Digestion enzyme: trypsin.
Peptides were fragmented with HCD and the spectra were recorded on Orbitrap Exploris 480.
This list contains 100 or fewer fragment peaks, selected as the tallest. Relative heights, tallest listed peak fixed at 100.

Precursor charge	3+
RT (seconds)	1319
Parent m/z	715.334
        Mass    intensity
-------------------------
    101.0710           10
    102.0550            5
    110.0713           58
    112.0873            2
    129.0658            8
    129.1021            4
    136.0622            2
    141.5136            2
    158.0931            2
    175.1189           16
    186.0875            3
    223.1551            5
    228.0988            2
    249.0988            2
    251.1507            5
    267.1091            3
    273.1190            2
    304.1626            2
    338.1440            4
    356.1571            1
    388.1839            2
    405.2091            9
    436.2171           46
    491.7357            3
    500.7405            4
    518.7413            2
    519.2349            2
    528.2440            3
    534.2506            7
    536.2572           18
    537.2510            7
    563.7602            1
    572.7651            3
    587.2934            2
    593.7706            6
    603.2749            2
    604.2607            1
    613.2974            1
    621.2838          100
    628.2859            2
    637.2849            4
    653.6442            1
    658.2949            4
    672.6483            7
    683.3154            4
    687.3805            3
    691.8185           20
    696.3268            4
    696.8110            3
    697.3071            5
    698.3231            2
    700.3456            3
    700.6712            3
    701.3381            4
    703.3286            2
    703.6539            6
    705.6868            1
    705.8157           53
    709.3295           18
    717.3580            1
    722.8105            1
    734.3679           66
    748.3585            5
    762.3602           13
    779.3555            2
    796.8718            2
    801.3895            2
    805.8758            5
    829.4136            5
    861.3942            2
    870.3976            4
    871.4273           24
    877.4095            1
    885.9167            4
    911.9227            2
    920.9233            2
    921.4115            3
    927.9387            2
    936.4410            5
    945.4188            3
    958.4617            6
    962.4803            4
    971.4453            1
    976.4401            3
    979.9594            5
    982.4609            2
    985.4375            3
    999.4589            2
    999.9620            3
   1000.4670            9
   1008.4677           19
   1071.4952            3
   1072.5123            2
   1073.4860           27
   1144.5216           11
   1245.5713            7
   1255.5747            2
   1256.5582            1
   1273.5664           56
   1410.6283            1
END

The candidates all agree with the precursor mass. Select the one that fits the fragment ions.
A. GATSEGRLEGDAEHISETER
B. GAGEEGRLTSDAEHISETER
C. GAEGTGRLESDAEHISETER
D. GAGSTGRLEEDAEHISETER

Best fit: D

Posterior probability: 0.99
Annotation:
175.1189 → y1
304.1626 → y2
405.2091 → y3
534.2506 → y4
621.2838 → y5
734.3679 → y6
871.4273 → y7
436.2171 → y7++
1000.4670 → y8
500.7405 → y8++
1071.4952 → y9
536.2572 → y9++
593.7706 → y10++
658.2949 → y11++
722.8105 → y12++
779.3555 → y13++
885.9167 → y15++
936.4410 → y16++
979.9594 → y17++
653.6442 → y17+++
1008.4677 → y18++
672.6483 → y18+++
696.3268 → y19+++
129.0658 → b2
186.0875 → b3
273.1190 → b4
587.2934 → b7
829.4136 → b9
958.4617 → b10
1073.4860 → b11
537.2510 → b11++
1144.5216 → b12
572.7651 → b12++
1273.5664 → b13
637.2849 → b13++
1410.6283 → b14
705.8157 → b14++
762.3602 → b15++
805.8758 → b16++
870.3976 → b17++
920.9233 → b18++
985.4375 → b19++
388.1839 → y3-NH3
603.2749 → y5-H2O
604.2607 → y5-NH3
982.4609 → y8-H2O
491.7357 → y8-H2O++
877.4095 → y15-NH3++
971.4453 → y17-NH3++
999.4589 → y18-H2O++
999.9620 → y18-NH3++
356.1571 → b5-H2O
528.2440 → b11-H2O++
563.7602 → b12-H2O++
628.2859 → b13-H2O++
696.8110 → b14-H2O++
697.3071 → b14-NH3++
796.8718 → b16-H2O++
861.3942 → b17-H2O++
911.9227 → b18-H2O++
976.4401 → b19-H2O++
101.0710 → a2
158.0931 → a3
1245.5713 → a13
709.3295 → p-H2O+++
223.1551 → HI-CO internal
249.0988 → EH-H2O internal
251.1507 → HI internal
267.1091 → EH internal
338.1440 → AEH internal
102.0550 → imm. E
110.0713 → imm. H
112.0873 → imm. R-NH3